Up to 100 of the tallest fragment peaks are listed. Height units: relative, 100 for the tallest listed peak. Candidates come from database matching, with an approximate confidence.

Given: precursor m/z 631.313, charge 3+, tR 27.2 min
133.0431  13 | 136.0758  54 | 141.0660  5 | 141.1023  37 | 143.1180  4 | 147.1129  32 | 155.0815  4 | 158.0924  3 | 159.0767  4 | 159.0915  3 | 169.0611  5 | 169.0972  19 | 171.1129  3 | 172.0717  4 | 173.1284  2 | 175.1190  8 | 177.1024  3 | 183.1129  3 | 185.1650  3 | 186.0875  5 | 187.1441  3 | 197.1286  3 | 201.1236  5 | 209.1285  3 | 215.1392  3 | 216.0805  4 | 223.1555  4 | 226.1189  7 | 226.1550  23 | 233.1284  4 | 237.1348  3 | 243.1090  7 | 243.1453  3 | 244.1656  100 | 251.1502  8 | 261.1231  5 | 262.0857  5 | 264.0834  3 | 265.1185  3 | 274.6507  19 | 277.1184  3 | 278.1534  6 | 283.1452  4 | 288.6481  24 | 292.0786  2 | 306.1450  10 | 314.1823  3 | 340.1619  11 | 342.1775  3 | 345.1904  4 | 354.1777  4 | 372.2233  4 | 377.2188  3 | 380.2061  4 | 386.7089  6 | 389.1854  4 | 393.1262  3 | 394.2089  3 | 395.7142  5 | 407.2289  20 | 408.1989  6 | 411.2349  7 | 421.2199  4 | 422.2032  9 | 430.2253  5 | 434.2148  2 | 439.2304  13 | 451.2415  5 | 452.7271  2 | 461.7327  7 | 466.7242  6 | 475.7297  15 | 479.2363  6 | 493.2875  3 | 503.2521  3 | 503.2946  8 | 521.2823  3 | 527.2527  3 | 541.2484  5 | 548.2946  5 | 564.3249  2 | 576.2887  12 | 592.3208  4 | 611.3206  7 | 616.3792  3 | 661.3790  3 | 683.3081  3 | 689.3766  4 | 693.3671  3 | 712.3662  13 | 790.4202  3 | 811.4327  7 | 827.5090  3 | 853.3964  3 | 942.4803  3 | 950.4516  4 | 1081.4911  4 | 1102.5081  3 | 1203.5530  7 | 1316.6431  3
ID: PAGNVHLTC[+57.0215]MVTGFYPK
Certainty: near certain, 99%
Mods: carbamidomethylation on C9; Elemental formula: C85H130N22O23S2; Bond coverage: 14 of 16; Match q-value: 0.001; Precursor neutral mass: 1890.917 Da
Peak annotations: 147.1129 y1 +K, 244.1656 y2 +P, 407.2289 y3 +Y, 611.3206 y5 +GF, 712.3662 y6 +T, 811.4327 y7 +V, 942.4803 y8 +M, 1102.5081 y9 +C[+57.0215], 1203.5530 y10 +T, 1316.6431 y11 +L, 169.0972 b2 +PA, 226.1189 b3 +G, 340.1619 b4 +N, 439.2304 b5 +V, 576.2887 b6 +H, 288.6481 b6++, 689.3766 b7 +L, 345.1904 b7++, 790.4202 b8 +T, 395.7142 b8++, 950.4516 b9 +C[+57.0215], 475.7297 b9++, 1081.4911 b10 +M, 541.2484 b10++, 226.1550 y2-H2O, 421.2199 b5-H2O, 422.2032 b5-NH3, 386.7089 b8-H2O++, 466.7242 b9-H2O++, 141.1023 a2, 411.2349 a5, 548.2946 a6, 661.3790 a7, 141.0660 int(TG-H2O), 159.0767 int(TG), 172.0717 int(GN), 173.1284 int(VT-CO), 183.1129 int(VT-H2O), 187.1441 int(LT-CO), 197.1286 int(LT-H2O), 201.1236 int(VT), 215.1392 int(LT), 223.1555 int(HL-CO), 233.1284 int(YP-CO), 237.1348 int(VH), 243.1090 int(AGN), 251.1502 int(HL), 261.1231 int(YP), 262.0857 int(TC[+57.0215]), 264.0834 int(C[+57.0215]M-CO), 292.0786 int(C[+57.0215]M), 306.1450 int(TGF), 342.1775 int(AGNV), 389.1854 int(MVTG), 393.1262 int(TC[+57.0215]M), 408.1989 int(GNVH), 133.0431 imm(C(cam)), 136.0758 imm(Y)

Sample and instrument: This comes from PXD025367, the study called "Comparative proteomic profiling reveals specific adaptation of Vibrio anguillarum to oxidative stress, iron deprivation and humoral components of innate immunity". Experimental condition: organism: Vibrio anguillarum. Proteolytic enzyme: trypsin. Setup: Q Exactive, HCD.